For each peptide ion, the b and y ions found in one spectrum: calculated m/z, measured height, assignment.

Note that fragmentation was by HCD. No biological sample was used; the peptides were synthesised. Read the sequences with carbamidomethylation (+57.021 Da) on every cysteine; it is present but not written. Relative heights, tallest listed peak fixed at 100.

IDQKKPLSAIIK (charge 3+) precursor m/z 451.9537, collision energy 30
147.1128 31 y1
229.1183 20 b2
243.1396 2 b4²⁺
260.1969 20 y2
307.1870 6 b5²⁺
357.1768 5 b3
371.2471 17 y7²⁺
373.2809 5 y3
435.2946 5 y8²⁺
444.3181 6 y4
491.2900 12 b9²⁺
531.3501 23 y5
547.8320 6 b10²⁺
563.3713 16 y10²⁺
613.3668 27 b5
620.8848 100 y11²⁺
644.4341 6 y6
710.4196 8 b6
741.4869 56 y7
869.5818 14 y8
981.5728 11 b9
997.6768 3 y9
1094.6569 5 b10

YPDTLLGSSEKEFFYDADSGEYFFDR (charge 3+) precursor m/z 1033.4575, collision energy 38
175.1190 100 y1
261.1234 14 b2
290.1459 12 y2
376.1503 24 b3
437.2143 16 y3
477.1980 18 b4
584.2827 19 y4
590.2820 11 b5
660.8195 2 b12²⁺
703.3661 6 b6
747.3461 40 y5
760.3876 1 b7
876.3887 5 y6
933.4101 20 y7
1020.4421 77 y8
1135.4691 20 y9
1176.5132 1 b21²⁺
1206.5062 38 y10
1320.6318 2 b12
1321.5331 25 y11
1484.5964 17 y12
1631.6649 10 y13
1778.7333 6 y14
1907.7759 2 y15

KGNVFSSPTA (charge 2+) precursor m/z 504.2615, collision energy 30
186.1237 2 b2
191.1026 10 y2
273.6554 4 b5²⁺
288.1554 66 y3
300.1666 3 b3
360.6874 1 b7²⁺
375.1874 9 y4
399.2350 22 b4
409.2138 2 b8²⁺
459.7376 12 b9²⁺
462.2195 2 y5
546.3035 17 b5
609.2878 2 y6
633.3355 14 b6
720.3675 100 b7
817.4203 2 b8
918.4680 11 b9

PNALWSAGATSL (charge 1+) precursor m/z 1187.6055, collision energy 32
212.1030 27 b2
219.1339 2 y2
283.1401 100 b3
320.1816 3 y3
396.2242 55 b4
519.2773 4 y6
582.3035 21 b5
606.3093 2 y7
669.3355 18 b6
740.3726 9 b7
792.3887 5 y8
797.3940 7 b8
868.4312 9 b9
969.4789 2 b10

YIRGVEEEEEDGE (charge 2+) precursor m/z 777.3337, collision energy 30
148.0604 81 y1
205.0819 85 y2
277.1547 10 b2
320.1089 38 y3
359.6978 2 b6²⁺
424.2191 6 b7²⁺
433.2558 28 b3
449.1514 15 y4
488.7404 19 b8²⁺
490.2773 5 b4
553.2617 18 b9²⁺
578.1940 7 y5
589.3456 43 b5
617.7830 8 b10²⁺
675.2964 10 b11²⁺
703.8071 2 b12²⁺
718.3882 72 b6
847.4308 81 b7
976.4734 100 b8
1105.5160 99 b9
1234.5586 76 b10
1277.5128 15 y11
1349.5856 56 b11
1406.6071 17 b12

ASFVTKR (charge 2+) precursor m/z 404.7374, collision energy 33
159.0764 7 b2
175.1190 37 y1
252.1686 5 y4²⁺
303.2139 6 y2
306.1448 1 b3
325.7029 12 y5²⁺
369.2189 13 y6²⁺
404.2616 100 y3
405.2133 3 b4
503.3300 54 y4
650.3984 30 y5
737.4304 11 y6

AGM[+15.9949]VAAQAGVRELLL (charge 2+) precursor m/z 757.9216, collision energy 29
132.1019 2 y1
245.1860 22 y2
276.1013 100 b3
375.1697 38 b4
446.2068 50 b5
514.7689 12 b11²⁺
517.2439 26 b6
579.2902 51 b12²⁺
635.8323 10 b13²⁺
643.4138 25 y5
645.3025 10 b7
692.3743 3 b14²⁺
716.3396 10 b8
742.4822 7 y6
773.3610 3 b9
799.5036 46 y7
870.5407 48 y8
872.4294 3 b10
998.5993 41 y9
1028.5305 3 b11
1069.6365 71 y10
1140.6736 60 y11
1157.5731 9 b12
1239.7419 20 y12
1270.6572 13 b13
1383.7413 1 b14

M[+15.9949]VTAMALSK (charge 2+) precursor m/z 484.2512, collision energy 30
147.1128 17 y1
234.1448 31 y2
247.1111 26 b2
347.2289 16 y3
348.1588 8 b3
361.1993 1 y7²⁺
418.2660 21 y4
419.1959 1 b4
549.3065 19 y5
620.3436 30 y6
721.3913 100 y7
820.4597 12 y8

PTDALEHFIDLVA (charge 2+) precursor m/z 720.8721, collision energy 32
189.1234 15 y2
199.1077 7 b2
314.1347 5 b3
382.6823 7 b7²⁺
385.1718 5 b4
456.2165 13 b8²⁺
498.2558 3 b5
512.7585 3 b9²⁺
570.2720 100 b10²⁺
626.8140 5 b11²⁺
627.2985 6 b6
764.3574 10 b7
911.4258 9 b8
1024.5098 6 b9
1139.5367 29 b10
1252.6208 17 b11

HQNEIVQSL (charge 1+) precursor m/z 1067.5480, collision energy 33
266.1248 83 b2
347.1925 4 y3
380.1677 21 b3
509.2103 100 b4
622.2944 83 b5
721.3628 47 b6
849.4213 19 b7
936.4534 4 b8

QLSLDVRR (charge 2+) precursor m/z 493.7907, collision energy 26
175.1190 88 y1
242.1499 38 b2
373.2194 25 y6²⁺
429.7614 25 y7²⁺
430.2885 100 y3
557.2930 38 b5
745.4315 88 y6
812.4625 62 b7

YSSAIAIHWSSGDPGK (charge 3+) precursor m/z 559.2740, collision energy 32
147.1128 8 y1
204.1343 9 y2
251.1026 15 b2
301.1870 100 y3
338.1347 1 b3
409.1718 2 b4
473.2354 1 y5
485.7225 8 y9²⁺
542.2645 4 y10²⁺
560.2675 4 y6
577.7831 9 y11²⁺
634.3251 8 y12²⁺
647.2995 9 y7
669.8437 5 y13²⁺
713.3597 16 y14²⁺
756.8757 13 y15²⁺
833.3788 13 y8
970.4377 12 y9
1083.5217 4 y10
1154.5588 4 y11

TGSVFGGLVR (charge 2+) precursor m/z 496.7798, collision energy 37
159.0764 31 b2
175.1190 19 y1
246.1084 29 b3
274.1874 3 y2
324.6950 2 y6²⁺
345.1768 2 b4
387.2714 2 y3
444.2929 10 y4
501.3144 60 y5
648.3828 100 y6
747.4512 14 y7
834.4832 12 y8
891.5047 6 y9

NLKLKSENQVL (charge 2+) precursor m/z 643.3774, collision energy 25
132.1019 15 y1
228.1343 18 b2
231.1703 8 y2
356.2292 4 b3
359.2289 3 y3
469.3133 11 b4
473.2718 3 y4
528.2958 24 b9²⁺
529.8138 14 y9²⁺
577.8300 100 b10²⁺
597.4083 4 b5
689.3464 4 y6
813.4828 3 b7
817.4414 8 y7
927.5258 19 b8
930.5255 19 y8
1055.5844 7 b9
1058.6205 15 y9
1154.6528 3 b10